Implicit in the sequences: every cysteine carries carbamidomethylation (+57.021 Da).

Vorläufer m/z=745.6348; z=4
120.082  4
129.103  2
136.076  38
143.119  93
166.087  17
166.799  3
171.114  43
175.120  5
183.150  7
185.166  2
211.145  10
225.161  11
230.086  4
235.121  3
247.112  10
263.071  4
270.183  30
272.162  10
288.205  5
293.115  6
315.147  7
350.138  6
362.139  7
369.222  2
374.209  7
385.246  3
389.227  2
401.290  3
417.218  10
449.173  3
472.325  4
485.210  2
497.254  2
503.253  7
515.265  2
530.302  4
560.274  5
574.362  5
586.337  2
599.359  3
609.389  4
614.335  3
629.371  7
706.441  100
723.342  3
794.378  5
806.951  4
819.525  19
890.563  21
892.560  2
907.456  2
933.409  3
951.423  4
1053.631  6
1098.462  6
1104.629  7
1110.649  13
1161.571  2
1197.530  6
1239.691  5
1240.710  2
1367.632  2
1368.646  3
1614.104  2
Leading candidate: (+43.01)-IVMDSGDGVTHIVPIYEGYALPHAILR - fairly confident
Chemical formula: C135H211N35O39S
Mass error: -7.5 ppm
Matched intensity: 41%
Backbone bonds with an ion: 12 of 26
Species: Homo sapiens
Measured neutral mass: 2978.510 Da
Matched peaks: y1 +R = 175.120 | y2 +L = 288.205 | y3 +I = 401.290 | y4 +A = 472.325 | y5 +H = 609.389 | y6 +P = 706.441 | y7 +L = 819.525 | y8 +A = 890.563 | y9 +Y = 1053.631 | y10 +G = 1110.649 | y11 +E = 1239.691 | y14^2 +PIY = 806.951 | a1 = 129.103 | YEG internal = 350.138 | PIY internal = 374.209 | PIYE internal = 503.253 | PIYEG internal = 560.274 | PIYEGY internal = 723.342 | immonium Y = 136.076

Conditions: Source species: Homo sapiens. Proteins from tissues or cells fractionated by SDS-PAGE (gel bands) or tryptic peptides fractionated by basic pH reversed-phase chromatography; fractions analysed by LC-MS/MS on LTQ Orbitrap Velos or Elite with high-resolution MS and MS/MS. Sample details: clinical group: histologically normal; time: adult; material: B cells; extract: basic reversed-phase peptide fractionation; method: basic reversed-phase fractionation, LTQ Orbitrap Velos; fraction: 04. Spectra were acquired by HCD fragmentation.